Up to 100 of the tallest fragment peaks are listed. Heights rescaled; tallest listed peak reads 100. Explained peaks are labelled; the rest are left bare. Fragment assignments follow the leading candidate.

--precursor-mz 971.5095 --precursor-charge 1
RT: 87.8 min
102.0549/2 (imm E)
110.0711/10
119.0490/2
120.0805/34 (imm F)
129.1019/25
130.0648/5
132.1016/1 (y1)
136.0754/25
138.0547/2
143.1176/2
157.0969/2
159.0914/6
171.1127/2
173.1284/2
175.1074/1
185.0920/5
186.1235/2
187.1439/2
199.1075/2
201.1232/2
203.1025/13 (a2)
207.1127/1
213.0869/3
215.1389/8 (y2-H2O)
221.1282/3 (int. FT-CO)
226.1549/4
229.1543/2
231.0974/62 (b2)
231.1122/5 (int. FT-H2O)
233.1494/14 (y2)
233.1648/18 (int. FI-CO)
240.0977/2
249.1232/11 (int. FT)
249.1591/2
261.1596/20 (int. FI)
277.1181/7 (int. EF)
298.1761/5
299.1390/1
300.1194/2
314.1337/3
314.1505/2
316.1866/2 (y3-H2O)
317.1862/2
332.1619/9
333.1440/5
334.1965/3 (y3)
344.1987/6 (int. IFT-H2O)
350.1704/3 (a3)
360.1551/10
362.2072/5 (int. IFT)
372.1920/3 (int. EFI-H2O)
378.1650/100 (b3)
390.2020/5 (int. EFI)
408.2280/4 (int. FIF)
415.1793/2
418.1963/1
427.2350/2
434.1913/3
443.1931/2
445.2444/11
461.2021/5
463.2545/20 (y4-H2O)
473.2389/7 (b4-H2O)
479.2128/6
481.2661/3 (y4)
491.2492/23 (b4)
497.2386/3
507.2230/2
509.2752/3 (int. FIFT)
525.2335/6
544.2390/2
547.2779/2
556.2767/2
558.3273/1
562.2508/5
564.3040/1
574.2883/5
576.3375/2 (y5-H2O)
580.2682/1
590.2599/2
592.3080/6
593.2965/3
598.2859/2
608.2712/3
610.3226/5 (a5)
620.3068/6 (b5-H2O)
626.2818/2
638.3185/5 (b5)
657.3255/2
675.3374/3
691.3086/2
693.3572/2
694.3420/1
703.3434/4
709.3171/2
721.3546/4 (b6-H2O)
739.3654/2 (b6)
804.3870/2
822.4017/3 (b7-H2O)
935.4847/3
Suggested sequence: TEFIFTTI
P(correct): 99%
Competing matches: none
Formula: C47H70N8O14; Error: +1.1 ppm; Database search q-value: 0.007; From protein: Isoleucine--tRNA ligase, cytoplasmic (IARS1, P41252); Residues: 1030-1037; Order not shown by the fragments: T1-E2

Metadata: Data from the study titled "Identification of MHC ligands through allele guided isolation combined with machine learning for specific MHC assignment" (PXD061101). Derived from Homo sapiens. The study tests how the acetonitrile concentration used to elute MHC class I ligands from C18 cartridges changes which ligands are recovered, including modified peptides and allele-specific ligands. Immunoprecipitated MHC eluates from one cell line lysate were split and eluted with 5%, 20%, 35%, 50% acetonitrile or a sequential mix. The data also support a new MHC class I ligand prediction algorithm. Sample details: strain: LP-1; material: cell line MHC class I immunopeptides; extract: 50% acetonitrile C18 elution. Protease: none. Mass spectrometer: Q Exactive. Fragmentation method: HCD.